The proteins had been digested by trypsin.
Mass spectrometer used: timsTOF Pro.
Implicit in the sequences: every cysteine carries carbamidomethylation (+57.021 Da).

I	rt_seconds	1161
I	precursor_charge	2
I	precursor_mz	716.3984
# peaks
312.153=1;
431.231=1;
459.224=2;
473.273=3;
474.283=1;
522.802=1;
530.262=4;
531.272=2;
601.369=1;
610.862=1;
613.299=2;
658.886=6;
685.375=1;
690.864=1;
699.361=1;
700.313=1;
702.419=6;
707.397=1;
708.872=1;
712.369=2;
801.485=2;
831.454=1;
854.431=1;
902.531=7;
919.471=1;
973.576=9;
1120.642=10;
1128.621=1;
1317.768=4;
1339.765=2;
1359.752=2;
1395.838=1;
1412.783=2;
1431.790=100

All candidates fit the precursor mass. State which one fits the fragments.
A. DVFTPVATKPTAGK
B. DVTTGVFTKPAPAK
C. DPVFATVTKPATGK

Option C, DPVFATVTKPATGK.

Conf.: almost certain, 99%
Ions assigned: 312.153 b3; 431.231 a4; 459.224 b4; 473.273 y5; 530.262 b5; 601.369 y6; 613.299 b6-H2O; 658.886 y13(2+); 702.419 y7; 707.397 parent-H2O(2+); 712.369 b7-H2O; 801.485 y8; 902.531 y9; 973.576 y10; 1120.642 y11; 1431.790 parent